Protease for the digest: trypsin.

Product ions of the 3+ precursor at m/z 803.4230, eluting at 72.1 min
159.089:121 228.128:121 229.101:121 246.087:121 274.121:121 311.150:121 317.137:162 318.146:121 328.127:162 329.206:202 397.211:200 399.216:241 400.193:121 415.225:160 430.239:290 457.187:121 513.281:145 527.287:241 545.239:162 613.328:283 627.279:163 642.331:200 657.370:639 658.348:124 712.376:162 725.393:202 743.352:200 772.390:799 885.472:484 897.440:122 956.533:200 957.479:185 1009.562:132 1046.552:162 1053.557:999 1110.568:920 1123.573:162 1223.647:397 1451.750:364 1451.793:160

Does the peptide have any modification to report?
No, nothing to report.

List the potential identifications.
AMNLDVVLTPMLGPALDLNTPGR
Chance of being right: 0.99
Other candidates: none close

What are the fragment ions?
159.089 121 ?
228.128 121 ?
229.101 121 int. PM
246.087 121 int. MN
274.121 121 ?
311.150 121 ?
317.137 162 b3
318.146 121 ?
328.127 162 ?
329.206 202 y3
397.211 200 int. PALD
399.216 241 ?
400.193 121 ?
415.225 160 ?
430.239 290 y4
457.187 121 ?
513.281 145 ?
527.287 241 y10(2+)
545.239 162 b5
613.328 283 ?
627.279 163 b6-NH3
642.331 200 ?
657.370 639 y6
658.348 124 ?
712.376 162 ?
725.393 202 b7-H2O
743.352 200 b7
772.390 799 y7
885.472 484 y8
897.440 122 ?
956.533 200 y9
957.479 185 b9
1009.562 132 ?
1046.552 162 y20(2+)
1053.557 999 y10
1110.568 920 y11
1123.573 162 ?
1223.647 397 y12
1451.750 364 y14
1451.793 160 ?

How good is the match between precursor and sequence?
From the calculated m/z, 803.4274, an error of -5.5 ppm follows.

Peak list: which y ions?
y3, y4, y6, y7, y8, y9, y10, y11, y12, y14 and y20.